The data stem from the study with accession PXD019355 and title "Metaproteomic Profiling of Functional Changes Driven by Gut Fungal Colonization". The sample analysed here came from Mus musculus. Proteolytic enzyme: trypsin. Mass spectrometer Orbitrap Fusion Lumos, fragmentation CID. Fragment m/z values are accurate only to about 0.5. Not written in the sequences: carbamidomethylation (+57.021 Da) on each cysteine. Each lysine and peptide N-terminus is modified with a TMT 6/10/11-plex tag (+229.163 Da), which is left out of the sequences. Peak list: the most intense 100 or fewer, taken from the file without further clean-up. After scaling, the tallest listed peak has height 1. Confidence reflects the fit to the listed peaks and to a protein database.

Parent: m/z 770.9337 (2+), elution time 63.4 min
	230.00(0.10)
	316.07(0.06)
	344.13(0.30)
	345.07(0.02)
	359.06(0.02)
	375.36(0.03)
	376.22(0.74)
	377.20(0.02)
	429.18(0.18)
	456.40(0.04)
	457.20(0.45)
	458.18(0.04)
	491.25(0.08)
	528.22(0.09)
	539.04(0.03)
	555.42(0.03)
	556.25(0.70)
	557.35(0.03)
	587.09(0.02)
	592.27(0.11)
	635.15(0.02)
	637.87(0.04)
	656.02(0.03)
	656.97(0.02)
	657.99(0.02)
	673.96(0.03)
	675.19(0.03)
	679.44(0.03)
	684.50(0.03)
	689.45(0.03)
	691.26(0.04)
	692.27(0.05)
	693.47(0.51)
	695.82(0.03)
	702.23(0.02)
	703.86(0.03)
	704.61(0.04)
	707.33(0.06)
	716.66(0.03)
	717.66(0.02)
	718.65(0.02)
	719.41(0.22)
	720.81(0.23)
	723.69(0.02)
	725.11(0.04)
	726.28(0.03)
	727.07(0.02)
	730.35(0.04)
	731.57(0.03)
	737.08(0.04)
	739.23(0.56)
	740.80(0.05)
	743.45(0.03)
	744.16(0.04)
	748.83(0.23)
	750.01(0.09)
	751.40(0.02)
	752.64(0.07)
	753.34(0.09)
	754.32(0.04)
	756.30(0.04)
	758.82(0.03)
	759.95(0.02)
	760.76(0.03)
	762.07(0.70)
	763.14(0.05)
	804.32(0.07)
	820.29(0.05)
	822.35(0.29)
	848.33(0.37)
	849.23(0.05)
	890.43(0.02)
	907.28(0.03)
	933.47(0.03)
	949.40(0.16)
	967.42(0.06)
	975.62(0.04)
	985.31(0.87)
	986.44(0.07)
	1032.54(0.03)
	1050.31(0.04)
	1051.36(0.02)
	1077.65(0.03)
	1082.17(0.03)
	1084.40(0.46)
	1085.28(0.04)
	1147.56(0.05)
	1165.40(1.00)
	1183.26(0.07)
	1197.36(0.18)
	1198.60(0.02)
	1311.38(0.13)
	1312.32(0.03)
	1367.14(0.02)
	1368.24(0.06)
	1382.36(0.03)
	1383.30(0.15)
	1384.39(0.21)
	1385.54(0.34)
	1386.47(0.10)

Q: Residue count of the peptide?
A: Number of residues: 9.

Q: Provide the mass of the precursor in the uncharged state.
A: Mass (neutral) 1539.853 Da, computed as (m/z − 1.00728) × 2.

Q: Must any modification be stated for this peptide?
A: The answer is no.

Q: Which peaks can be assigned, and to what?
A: y(1) 376.22, y(2) 491.25, y(3) 592.27, y(4) 693.47, y(5) 822.35, y(6) 985.31, y(7) 1084.40, y(8) 1197.36, b(1) 344.13, b(2) 457.20, b(3) 556.25, b(4) 719.41, b(5) 848.33, b(6) 949.40, b(8) 1165.40, y(4)-18 675.19, y(5)-18 804.32, y(6)-18 967.42, b(4)-17 702.23, b(7)-18 1032.54, b(8)-18 1147.56, a(1) 316.07, a(2) 429.18, a(3) 528.22, precursor-18(2+) 762.07, y(1) isotope 377.20, b(2) isotope 458.18, b(3) isotope 557.35, b(5) isotope 849.23, y(6) isotope 986.44, y(7) isotope 1085.28

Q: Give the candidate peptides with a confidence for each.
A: NLVYETTDK
Certainty: confident
Other possibilities: none

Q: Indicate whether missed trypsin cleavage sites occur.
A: None were missed.